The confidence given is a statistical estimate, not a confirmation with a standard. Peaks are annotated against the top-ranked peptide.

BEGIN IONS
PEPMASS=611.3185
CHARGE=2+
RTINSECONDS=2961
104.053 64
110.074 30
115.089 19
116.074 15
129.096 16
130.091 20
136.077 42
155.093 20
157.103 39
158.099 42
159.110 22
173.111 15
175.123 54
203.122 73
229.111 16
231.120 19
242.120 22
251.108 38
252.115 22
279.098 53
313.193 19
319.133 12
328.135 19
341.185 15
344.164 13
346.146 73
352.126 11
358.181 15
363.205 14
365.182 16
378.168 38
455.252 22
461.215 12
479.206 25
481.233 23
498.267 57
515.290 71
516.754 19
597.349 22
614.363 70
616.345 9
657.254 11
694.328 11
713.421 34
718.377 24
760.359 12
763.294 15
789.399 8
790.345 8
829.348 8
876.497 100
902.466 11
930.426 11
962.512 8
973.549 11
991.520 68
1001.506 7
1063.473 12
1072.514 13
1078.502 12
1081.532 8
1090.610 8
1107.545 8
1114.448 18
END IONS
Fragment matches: 515.290 (y5); 614.363 (y6 +V); 713.421 (y7 +V); 876.497 (y8 +Y); 991.520 (y9 +D); 1090.610 (y10 +V); 231.120 (b2 +MV); 346.146 (b3 +D); 498.267 (y5-17); 328.135 (b3-18); 930.426 (b9-18); 203.122 (a2); 279.098 (int(DY)); 341.185 (int(VPSG)); 378.168 (int(VDY)); 104.053 (immonium M); 136.077 (immonium Y)
Possible sequences:
1. MVDYVVPSGVR [confident, 99%]
PTMs: none
Calculated monoisotopic mass: 1220.6223 Da
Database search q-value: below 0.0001
Organism: Corynebacterium glutamicum
Measured neutral mass: 1220.622 Da
Order not fixed by the main ion series: P7-R11

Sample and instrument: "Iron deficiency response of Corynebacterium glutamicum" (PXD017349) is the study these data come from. Sample: Corynebacterium glutamicum ATCC 13032. The study examines how the soil bacterium Corynebacterium glutamicum adjusts its proteome to iron limitation during growth in glucose minimal medium. Wild-type cells were grown with regular (36 µM) or low (1 µM) iron in biological triplicates, with technical replicates, and harvested in late exponential phase. They were analysed by shotgun nanoLC-MS/MS and SWATH-MS quantification. The sample: strain: ATCC 13032; genotype: wild type; material: cells; medium: glucose minimal medium; time: late exponential phase; treatment: regular iron; dose: 36 µM iron. Cleavage enzyme: trypsin. Spectra were acquired on TripleTOF 6600.